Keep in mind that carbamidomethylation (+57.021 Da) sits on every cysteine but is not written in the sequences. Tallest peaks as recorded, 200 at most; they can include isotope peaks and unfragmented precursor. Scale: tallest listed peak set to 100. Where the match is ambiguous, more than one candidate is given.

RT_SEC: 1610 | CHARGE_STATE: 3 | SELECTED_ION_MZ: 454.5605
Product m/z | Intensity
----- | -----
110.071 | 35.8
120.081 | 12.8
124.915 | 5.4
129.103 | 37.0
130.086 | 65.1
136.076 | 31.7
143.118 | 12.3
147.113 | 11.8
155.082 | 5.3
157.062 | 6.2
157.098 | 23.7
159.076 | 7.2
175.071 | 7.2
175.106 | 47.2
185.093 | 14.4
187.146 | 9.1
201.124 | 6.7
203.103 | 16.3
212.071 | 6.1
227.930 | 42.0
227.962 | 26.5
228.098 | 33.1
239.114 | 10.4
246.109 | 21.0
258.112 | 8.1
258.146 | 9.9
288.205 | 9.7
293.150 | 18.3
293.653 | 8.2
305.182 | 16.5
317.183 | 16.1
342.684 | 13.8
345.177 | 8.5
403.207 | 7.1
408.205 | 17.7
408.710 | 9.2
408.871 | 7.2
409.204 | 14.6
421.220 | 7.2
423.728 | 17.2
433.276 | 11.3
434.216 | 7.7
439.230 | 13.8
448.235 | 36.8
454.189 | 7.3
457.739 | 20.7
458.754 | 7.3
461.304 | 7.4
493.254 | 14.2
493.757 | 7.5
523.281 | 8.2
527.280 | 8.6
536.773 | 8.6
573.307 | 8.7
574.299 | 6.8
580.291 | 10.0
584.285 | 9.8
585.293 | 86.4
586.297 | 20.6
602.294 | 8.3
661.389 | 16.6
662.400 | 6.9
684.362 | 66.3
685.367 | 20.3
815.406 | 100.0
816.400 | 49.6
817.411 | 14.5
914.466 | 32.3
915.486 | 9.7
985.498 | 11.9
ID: TTSSAVMVHCLR 99%
Elemental formula: C55H96N18O18S2 | Monoisotopic mass: 1360.6591 Da | Explained intensity: 54% | Backbone bonds with an ion: 9 of 11 | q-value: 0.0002 | Precursor neutral mass: 1360.660 Da
Explained peaks:
m/z 288.205: y2+
m/z 448.235: y3+
m/z 585.293: y4+
m/z 293.150: y4++
m/z 684.362: y5+
m/z 342.684: y5++
m/z 815.406: y6+
m/z 408.205: y6++
m/z 914.466: y7+
m/z 457.739: y7++
m/z 985.498: y8+
m/z 493.254: y8++
m/z 536.773: y9++
m/z 580.291: y10++
m/z 203.103: b2+
m/z 185.093: b2-H2O+
m/z 175.106: a2+
m/z 157.062: int. SS-H2O
m/z 159.076: int. SA
m/z 175.071: int. SS
m/z 228.098: int. SSA-H2O
m/z 246.109: int. SSA
m/z 258.146: int. SAV
m/z 345.177: int. SSAV
m/z 110.071: Imm-H
m/z 293.653: y4++ 13C
m/z 408.710: y6++ 13C
m/z 493.757: y8++ 13C
m/z 586.297: y4+ 13C
m/z 685.367: y5+ 13C

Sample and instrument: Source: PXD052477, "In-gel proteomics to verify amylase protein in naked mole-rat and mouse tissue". The study covers Mus musculus and Heterocephalus glaber. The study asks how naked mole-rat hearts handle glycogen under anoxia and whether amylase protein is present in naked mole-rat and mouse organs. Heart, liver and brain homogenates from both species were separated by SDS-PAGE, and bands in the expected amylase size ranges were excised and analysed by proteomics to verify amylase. Experimental condition: extract: in-gel tryptic digest. Proteolytic enzyme: trypsin. The peptide ions were fragmented by HCD; the mass spectrometer was Orbitrap Exploris 480.